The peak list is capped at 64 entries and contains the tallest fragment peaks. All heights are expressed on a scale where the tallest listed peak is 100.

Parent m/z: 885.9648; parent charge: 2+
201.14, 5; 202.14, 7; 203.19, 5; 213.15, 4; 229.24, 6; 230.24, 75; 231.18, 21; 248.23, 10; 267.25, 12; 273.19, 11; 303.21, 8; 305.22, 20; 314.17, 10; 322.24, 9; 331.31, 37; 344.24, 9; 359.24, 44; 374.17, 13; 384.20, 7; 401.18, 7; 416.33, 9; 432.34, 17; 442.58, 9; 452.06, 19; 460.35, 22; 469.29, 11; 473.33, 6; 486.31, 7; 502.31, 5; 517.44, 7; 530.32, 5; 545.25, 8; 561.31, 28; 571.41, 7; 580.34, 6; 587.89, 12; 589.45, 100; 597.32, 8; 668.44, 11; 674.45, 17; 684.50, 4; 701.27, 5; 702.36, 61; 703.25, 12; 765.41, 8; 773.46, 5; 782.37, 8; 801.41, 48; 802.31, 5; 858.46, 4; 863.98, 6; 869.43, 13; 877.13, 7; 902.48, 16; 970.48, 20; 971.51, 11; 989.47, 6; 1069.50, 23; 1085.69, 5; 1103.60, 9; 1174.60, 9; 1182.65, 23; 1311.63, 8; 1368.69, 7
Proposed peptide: [TMT6plex]-ETEIVTSNAQFFR
Est. probability: 99%
PTMs: a TMT 6/10/11-plex tag on the N-terminus
Monoisotopic mass: 1769.9151 Da
Intensity explained: 65%
Bonds covered: 11 of 12
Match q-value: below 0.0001
Measured neutral mass: 1769.915 Da
Fragment ions: y_2-NH3 at 305.22; y_2 at 322.24; a_1 at 331.31; b_1 at 359.24; a_2 at 432.34; b_2 at 460.35; y_3 at 469.29; a_3 at 561.31; b_3-H2O at 571.41; y_4-NH3 at 580.34; b_3 at 589.45; y_4 at 597.32; y_5 at 668.44; a_4 at 674.45; b_4-H2O at 684.50; b_4 at 702.36; b_4 iso1 at 703.25; y_6-NH3 at 765.41; a_5 at 773.46; y_6 at 782.37; b_5 at 801.41; b_5 iso1 at 802.31; y_7 at 869.43; p-H2O 2+ at 877.13; b_6 at 902.48; y_8 at 970.48; b_7 at 989.47; y_9 at 1069.50; b_8-H2O at 1085.69; b_8 at 1103.60; b_9 at 1174.60; y_10 at 1182.65; y_11 at 1311.63

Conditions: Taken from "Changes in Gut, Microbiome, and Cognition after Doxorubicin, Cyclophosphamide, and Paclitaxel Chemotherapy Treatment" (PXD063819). The sample was sourced from Mus musculus. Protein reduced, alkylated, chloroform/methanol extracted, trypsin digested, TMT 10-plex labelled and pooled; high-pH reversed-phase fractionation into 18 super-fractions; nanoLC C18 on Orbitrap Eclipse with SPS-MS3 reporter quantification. Peptides were produced with trypsin as the protease. The mass spectrometer was Orbitrap Eclipse. Fragment masses are of low resolution, good to about 0.5 m/z.